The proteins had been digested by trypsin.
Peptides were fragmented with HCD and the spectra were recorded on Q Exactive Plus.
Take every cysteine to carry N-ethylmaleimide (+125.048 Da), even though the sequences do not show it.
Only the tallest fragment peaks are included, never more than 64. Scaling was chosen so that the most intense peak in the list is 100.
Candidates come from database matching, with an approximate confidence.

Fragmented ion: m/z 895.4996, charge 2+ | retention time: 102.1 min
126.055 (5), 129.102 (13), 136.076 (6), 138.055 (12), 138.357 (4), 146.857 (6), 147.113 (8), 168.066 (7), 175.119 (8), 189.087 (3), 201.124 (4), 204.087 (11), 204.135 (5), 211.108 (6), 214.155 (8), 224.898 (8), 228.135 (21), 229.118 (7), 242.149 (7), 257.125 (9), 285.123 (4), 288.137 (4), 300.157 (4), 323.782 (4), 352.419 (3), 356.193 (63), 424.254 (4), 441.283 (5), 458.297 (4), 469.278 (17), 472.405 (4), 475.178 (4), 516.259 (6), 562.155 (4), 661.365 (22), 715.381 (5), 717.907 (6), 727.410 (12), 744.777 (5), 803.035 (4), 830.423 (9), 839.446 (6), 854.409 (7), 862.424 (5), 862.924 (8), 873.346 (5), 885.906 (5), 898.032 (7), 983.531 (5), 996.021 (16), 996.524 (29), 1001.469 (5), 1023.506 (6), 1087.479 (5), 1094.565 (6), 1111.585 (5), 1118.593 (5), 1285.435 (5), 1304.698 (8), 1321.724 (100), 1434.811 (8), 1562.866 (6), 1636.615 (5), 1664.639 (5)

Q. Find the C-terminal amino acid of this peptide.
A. Lysine, K.

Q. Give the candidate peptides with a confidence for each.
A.
#1 VQQIPIQQQGPQQLGK (0.99)

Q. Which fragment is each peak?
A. y1 at 147.113, y2 at 204.135, y7 at 727.410, y9 at 983.531, y10 at 1111.585, y12 at 1321.724, y12^2 at 661.365, y13 at 1434.811, y13^2 at 717.907, y14 at 1562.866, b2 at 228.135, b3 at 356.193, b4 at 469.278, y1-18 at 129.102, y10-17 at 1094.565, y12-17 at 1304.698, b2-17 at 211.108, a4 at 441.283, int(QI-28) at 214.155, int(QI) at 242.149, int(QQ) at 257.125

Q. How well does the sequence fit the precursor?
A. m/z calculated: 895.4996. Resulting error: 0.0 ppm.

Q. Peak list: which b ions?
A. b2, b3 and b4.

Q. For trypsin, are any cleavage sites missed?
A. None present.